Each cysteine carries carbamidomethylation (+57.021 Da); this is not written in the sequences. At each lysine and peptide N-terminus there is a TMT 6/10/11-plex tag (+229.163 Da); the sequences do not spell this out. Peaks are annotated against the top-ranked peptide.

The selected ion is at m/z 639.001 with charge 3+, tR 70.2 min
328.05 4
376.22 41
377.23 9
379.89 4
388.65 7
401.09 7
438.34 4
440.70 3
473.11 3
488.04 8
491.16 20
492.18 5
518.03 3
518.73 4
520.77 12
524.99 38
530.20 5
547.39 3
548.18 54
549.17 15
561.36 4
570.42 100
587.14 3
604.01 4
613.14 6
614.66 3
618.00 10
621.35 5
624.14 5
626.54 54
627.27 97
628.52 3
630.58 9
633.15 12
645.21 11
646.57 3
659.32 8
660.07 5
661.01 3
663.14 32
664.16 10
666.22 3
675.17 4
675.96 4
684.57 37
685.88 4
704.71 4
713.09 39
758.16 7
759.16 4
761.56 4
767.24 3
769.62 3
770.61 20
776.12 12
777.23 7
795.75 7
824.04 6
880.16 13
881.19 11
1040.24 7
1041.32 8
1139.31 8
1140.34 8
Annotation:
- 376.22: y1 +K
- 491.16: y2 +D
- 548.18: y3 +G
- 663.14: y4 +D
- 776.12: y5 +L
- 438.34: y6^2 +V
- 518.03: y7^2 +C
- 666.22: b4
- 767.24: b5 +T
- 880.16: b6 +L
- 440.70: b6^2
- 1040.24: b7 +C
- 520.77: b7^2
- 1139.31: b8 +V
- 570.42: b8^2
- 627.27: b9^2 +L
- 684.57: b10^2 +D
- 713.09: b11^2 +G
- 770.61: b12^2 +D
- 473.11: y2-H2O
- 530.20: y3-H2O
- 645.21: y4-H2O
- 758.16: y5-H2O
- 633.15: precursor-H2O^3
- 377.23: y1+i
- 492.18: y2+i
- 549.17: y3+i
- 664.16: y4+i
- 759.16: y5-H2O+i
- 777.23: y5+i
Peptide call: ASYDTLCVLDGDK
P(correct): 99%
Calculated mass: 1913.9810 Da
Matched intensity: 70%
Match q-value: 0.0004
Precursor neutral mass: 1913.981 Da
Order not shown by the fragments: A1-D4

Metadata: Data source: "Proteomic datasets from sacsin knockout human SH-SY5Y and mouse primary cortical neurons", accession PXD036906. Species: Mus musculus. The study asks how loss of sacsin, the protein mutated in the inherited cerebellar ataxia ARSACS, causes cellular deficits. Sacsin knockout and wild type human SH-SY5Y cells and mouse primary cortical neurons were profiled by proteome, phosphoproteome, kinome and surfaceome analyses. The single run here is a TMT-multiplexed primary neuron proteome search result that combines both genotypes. The proteins had been digested by trypsin. Fragmentation technique: CID. The fragment scans are low resolution (about ±0.5 m/z).